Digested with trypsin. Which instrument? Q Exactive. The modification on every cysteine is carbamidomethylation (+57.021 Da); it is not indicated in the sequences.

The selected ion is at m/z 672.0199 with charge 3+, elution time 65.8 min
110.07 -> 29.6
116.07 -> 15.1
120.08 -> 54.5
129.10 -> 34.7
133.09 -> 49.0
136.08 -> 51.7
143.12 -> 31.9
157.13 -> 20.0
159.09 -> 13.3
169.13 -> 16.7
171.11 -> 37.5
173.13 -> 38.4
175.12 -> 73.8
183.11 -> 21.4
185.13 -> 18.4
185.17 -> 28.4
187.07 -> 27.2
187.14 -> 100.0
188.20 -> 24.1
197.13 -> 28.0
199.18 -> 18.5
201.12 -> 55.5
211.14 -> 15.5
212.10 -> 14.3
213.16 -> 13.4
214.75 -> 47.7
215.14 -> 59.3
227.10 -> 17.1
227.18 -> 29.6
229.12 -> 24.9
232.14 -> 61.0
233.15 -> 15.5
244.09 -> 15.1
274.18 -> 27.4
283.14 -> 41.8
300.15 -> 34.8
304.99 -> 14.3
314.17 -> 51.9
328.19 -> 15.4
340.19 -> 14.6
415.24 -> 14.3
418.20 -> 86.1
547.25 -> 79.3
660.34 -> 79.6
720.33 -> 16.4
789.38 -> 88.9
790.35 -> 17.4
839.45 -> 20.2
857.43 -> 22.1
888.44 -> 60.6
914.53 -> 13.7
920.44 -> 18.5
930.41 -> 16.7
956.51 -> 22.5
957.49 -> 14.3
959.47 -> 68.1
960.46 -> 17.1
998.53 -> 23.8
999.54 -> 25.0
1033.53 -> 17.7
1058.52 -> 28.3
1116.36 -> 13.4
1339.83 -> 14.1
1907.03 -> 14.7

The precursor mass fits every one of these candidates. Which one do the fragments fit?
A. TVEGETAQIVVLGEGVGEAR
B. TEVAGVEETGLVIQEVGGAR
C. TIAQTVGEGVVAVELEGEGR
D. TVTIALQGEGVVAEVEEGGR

(C)
Counting the matched b and y ions gives 2 for A, 1 for B, 11 for C and 5 for D.

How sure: 0.99
Fragment assignments: 187.14 -> a2 | 789.38 -> y7 | 418.20 -> y4 | 660.34 -> y6 | 547.25 -> y5 | 175.12 -> y1 | 959.47 -> y9 | 232.14 -> y2 | 888.44 -> y8 | 215.14 -> b2 | 300.15 -> int. AVE | 197.13 -> b2-H2O | 956.51 -> b10 | 857.43 -> b9 | 244.09 -> int. GEG